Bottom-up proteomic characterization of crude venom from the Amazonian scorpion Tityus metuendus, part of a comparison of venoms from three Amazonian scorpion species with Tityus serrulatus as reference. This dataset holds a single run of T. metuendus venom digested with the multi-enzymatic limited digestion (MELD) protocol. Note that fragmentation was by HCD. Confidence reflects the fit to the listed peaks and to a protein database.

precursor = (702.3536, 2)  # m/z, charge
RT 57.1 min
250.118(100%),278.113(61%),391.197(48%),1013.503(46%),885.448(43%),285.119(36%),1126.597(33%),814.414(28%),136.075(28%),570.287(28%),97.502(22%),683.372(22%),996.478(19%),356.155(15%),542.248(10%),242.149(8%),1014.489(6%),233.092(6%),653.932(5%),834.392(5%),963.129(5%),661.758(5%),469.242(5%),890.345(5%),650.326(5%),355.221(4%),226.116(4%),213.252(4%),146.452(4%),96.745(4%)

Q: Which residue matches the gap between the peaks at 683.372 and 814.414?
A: The interval measures 131.042 and matches methionine (M), residue mass 131.040.

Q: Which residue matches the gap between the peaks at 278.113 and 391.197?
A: A residue mass of 113.084, that of leucine or isoleucine (L/I), matches the observed gap of 113.084.

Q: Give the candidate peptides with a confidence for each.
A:
* NYLQAMITLAHE | almost certain

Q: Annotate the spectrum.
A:
136.075  imm(Y)
242.149  internal LQ
250.118  a2
278.113  b2
285.119  y2
356.155  y3
391.197  b3
469.242  y4
570.287  y5
683.372  y6
814.414  y7
885.448  y8
996.478  y9-NH3
1013.503  y9
1126.597  y10

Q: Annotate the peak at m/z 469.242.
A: The ion at m/z 469.242 is y4, corresponding to the last 4 residues (LAHE), charge 1+.

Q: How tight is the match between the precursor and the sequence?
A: m/z (calc) = 702.3530; error = +0.8 ppm.